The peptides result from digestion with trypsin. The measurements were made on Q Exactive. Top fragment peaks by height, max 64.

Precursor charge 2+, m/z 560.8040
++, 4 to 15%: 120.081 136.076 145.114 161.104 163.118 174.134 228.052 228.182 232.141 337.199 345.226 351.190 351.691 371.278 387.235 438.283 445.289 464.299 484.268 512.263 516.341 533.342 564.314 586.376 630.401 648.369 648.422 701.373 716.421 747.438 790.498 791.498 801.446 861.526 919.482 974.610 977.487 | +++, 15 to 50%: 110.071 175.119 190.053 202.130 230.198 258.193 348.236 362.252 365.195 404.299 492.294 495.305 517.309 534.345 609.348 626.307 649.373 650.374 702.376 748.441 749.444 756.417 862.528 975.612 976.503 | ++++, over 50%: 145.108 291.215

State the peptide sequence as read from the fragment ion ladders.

The precursor at m/z 560.8040 with charge 2+ has a neutral mass of 1119.593 Da.

y series, read from the C-terminus, beginning at water plus a proton (19.018):
y1 291.215: +272.197 = K(+144.10)
y2 348.236: +57.021 = G
y3 495.305: +147.069 = F
y4 609.348: +114.043 = N
y5 756.417: +147.069 = F
y6 919.482: +163.065 = Y
Spacing between the final y ion and MH+: 201.12 = G with the terminal +144.10

Beginning at a proton (1.007), read the b ions from the N-terminus:
b1 202.130: +201.123 = G with the terminal +144.10
b2 365.195: +163.065 = Y
b3 512.263: +147.068 = F
b4 626.307: +114.044 = N
How far from the last b ion to MH+ minus water? 476.28 = an unresolved gap

Result: [+144.1021]-GYFNFGK[+144.1021], 1119.596 Da (calculated).

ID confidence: 0.99
Annotation: 120.081 is imm F, 136.076 is imm Y, 145.108 is whole tag, 174.134 is a1, 202.130 is b1, 291.215 is y1, 337.199 is a2, 348.236 is y2, 365.195 is b2, 484.268 is a3, 495.305 is y3, 512.263 is b3, 609.348 is y4, 626.307 is b4, 756.417 is y5, 919.482 is y6